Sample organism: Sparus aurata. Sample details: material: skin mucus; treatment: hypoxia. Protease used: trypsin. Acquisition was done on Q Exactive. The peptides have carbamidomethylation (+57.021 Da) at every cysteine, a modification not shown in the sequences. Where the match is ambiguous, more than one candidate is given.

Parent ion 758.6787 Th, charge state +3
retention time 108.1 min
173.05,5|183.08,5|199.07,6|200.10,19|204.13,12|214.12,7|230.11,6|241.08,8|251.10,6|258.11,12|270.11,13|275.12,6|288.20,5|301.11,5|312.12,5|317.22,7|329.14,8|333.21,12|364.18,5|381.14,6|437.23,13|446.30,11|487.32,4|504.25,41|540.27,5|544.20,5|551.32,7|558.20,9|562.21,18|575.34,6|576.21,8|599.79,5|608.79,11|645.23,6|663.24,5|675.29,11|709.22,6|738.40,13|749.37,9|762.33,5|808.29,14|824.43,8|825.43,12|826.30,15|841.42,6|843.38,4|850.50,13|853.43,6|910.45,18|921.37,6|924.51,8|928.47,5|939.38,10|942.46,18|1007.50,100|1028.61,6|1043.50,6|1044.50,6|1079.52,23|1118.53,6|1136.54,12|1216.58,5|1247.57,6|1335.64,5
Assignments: 333.21 y3, 446.30 y4, 575.34 y5, 738.40 y6, 853.43 y7, 910.45 y8, 1007.50 y9, 504.25 y9++, 1136.54 y10, 1335.64 y12, 173.05 b2, 576.21 b6, 663.24 b7, 826.30 b8, 939.38 b9, 1118.53 y10-H2O, 1247.57 y11-NH3, 558.20 b6-H2O, 645.23 b7-H2O, 808.29 b8-H2O, 921.37 b9-H2O, 200.10 int AQ, 230.11 int QE-CO, 251.10 int SY, 258.11 int QE, 270.11 int PGD, 329.14 int AQE, 364.18 int SYI, 562.21 int PGDYE, 675.29 int PGDYEI
Suggested sequence: DGSCGVSYIAQEPGDYEISVK
P(correct): 0.99
Theoretical neutral mass: 2273.0158 Da
Explained intensity: 61%
Backbone bonds with an ion: 13 of 20
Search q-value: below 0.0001
From protein: Filamin B (FLNB, A0A671XTP3)
Residues: 2290-2310
Species: Sparus aurata
Measured neutral mass: 2273.014 Da
Residues whose order the peaks leave open: D1-G2, S3-V6, A10-Q11, S19-K21